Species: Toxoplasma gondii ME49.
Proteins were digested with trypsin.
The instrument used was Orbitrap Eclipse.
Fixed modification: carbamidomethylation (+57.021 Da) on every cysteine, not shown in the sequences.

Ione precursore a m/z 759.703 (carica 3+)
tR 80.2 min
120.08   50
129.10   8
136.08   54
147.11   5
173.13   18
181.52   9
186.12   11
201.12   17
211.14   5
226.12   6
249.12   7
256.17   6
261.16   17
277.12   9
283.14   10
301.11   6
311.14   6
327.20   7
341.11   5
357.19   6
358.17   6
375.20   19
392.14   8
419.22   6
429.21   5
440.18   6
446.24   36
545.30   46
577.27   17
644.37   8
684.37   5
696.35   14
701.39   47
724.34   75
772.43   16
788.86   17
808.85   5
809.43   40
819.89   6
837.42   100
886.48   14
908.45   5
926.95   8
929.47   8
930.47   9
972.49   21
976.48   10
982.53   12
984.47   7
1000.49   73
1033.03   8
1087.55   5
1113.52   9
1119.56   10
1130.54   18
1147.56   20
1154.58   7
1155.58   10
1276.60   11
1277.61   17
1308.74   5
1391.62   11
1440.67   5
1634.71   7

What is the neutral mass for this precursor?
M = (m/z − 1.00728) × 3 = 2276.087 Da.

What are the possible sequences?
RAEGYFIYFEDNAGVVANNK
ID confidence: almost certain

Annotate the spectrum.
imm. F at 120.08; y_1-H2O at 129.10; imm. Y at 136.08; y_1 at 147.11; internal-FE-CO at 249.12; internal-GVV at 256.17; y_2 at 261.16; internal-FE at 277.12; internal-YF-CO at 283.14; internal-DNA at 301.11; internal-YF at 311.14; internal-AGVV at 327.20; b_3 at 357.19; y_3-NH3 at 358.17; y_3 at 375.20; internal-FED at 392.14; b_7²⁺ at 419.22; y_4-NH3 at 429.21; internal-YFE at 440.18; y_4 at 446.24; y_5 at 545.30; b_5 at 577.27; y_6 at 644.37; y_7-NH3 at 684.37; a_6 at 696.35; y_7 at 701.39; b_6 at 724.34; y_8 at 772.43; b_13²⁺ at 788.86; b_14-NH3²⁺ at 808.85; a_7 at 809.43; b_7 at 837.42; y_9 at 886.48; a_8 at 972.49; y_10-NH3 at 984.47; b_8 at 1000.49; y_11-NH3 at 1113.52; a_9 at 1119.56; y_11 at 1130.54; b_9 at 1147.56; b_10 at 1276.60; y_12 at 1277.61; b_11 at 1391.62; y_13 at 1440.67

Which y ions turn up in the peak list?
y1, y2, y3, y4, y5, y6, y7, y8, y9, y11, y12 and y13.

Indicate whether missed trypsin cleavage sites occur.
1 skipped, after R1.

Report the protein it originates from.
Ribosomal protein RPL23 (RPL23, A0A125YJR7), residues 89 to 108.

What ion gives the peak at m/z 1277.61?
Peak at m/z 1277.61, assigned y_12: the last 12 residues (FEDNAGVVANNK), charge 1+.